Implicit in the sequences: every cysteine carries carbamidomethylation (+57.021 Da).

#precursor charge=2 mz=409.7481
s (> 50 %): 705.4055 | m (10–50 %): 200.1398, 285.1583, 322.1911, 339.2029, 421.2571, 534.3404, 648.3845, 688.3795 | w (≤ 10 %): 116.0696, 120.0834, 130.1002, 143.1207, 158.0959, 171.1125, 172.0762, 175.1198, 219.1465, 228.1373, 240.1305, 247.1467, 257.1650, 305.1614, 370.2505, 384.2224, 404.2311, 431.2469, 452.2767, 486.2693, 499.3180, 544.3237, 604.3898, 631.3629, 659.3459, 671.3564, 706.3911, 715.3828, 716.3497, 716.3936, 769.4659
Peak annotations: 175.1198 -> y1 +R; 322.1911 -> y2 +F; 421.2571 -> y3 +V; 534.3404 -> y4 +I; 648.3845 -> y5 +N; 705.4055 -> y6 +G; 171.1125 -> b2 +IG; 285.1583 -> b3 +N; 305.1614 -> y2-17; 404.2311 -> y3-17; 631.3629 -> y5-17; 688.3795 -> y6-17; 143.1207 -> a2; 257.1650 -> a3; 200.1398 -> int. NI-28; 228.1373 -> int. NI; 247.1467 -> int. VF; 384.2224 -> int. GNIV; 120.0834 -> immonium F
Likeliest peptide: IGNIVFR [50%]; LGNIVFR [50%]
Observed mass: 817.482 Da

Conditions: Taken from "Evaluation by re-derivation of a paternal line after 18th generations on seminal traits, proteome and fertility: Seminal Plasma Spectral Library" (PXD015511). The sample material stems from Oryctolagus cuniculus. Recorded for this sample: strain: paternal line R; material: seminal plasma; extract: 1D SDS-PAGE gel slices, in-gel trypsin digest. Digestion of the proteins employed trypsin. Acquisition was done on TripleTOF 5600.